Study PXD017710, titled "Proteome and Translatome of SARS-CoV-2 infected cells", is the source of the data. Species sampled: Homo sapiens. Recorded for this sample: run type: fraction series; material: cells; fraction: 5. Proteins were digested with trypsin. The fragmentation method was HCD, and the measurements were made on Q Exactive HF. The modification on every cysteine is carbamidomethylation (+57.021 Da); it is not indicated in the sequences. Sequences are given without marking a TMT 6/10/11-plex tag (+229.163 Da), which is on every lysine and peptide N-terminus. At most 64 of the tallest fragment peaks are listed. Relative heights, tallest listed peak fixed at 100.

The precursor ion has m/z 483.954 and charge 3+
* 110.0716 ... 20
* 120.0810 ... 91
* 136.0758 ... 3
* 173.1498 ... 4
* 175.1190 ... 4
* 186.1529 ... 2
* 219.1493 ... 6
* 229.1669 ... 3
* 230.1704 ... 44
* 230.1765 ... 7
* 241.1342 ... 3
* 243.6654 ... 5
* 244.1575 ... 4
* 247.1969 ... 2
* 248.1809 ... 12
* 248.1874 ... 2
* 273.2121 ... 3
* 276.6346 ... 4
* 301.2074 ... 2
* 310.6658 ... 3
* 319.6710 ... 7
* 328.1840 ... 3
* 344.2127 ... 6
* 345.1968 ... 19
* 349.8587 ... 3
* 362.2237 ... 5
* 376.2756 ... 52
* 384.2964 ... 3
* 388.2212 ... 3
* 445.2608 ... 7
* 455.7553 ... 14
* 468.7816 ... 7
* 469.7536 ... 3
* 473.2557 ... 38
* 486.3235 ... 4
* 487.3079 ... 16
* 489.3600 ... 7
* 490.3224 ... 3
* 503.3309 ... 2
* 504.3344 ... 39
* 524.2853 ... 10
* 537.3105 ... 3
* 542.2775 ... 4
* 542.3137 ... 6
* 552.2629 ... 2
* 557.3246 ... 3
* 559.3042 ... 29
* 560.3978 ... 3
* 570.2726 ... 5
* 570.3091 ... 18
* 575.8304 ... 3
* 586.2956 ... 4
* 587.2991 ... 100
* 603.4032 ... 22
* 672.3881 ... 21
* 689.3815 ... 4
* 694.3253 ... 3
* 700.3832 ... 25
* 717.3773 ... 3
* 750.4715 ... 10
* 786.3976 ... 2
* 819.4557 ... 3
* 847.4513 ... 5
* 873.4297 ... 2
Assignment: DQNIFVQK
Estimated confidence: confident, 99%
Close rivals: none found
Modified residues: only the fixed ones
Share of listed intensity explained: 71%
Backbone bonds with an ion: 7 of 7
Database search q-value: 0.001
From protein: Biliverdin reductase A (BLVRA, P53004)
Protein positions: 254-261
Species: Homo sapiens
Residues whose order the peaks leave open: none
What each peak is: 120.0810 = imm. F; 230.1704 = tag ion; 244.1575 = y2-NH3++; 345.1968 = b1+; 376.2756 = y1+; 445.2608 = a2+; 473.2557 = b2+; 486.3235 = y2-H2O+; 487.3079 = y2-NH3+; 504.3344 = y2+; 559.3042 = a3+; 570.2726 = b3-NH3+; 587.2991 = b3+; 603.4032 = y3+; 672.3881 = a4+; 700.3832 = b4+; 750.4715 = y4+; 819.4557 = a5+; 847.4513 = b5+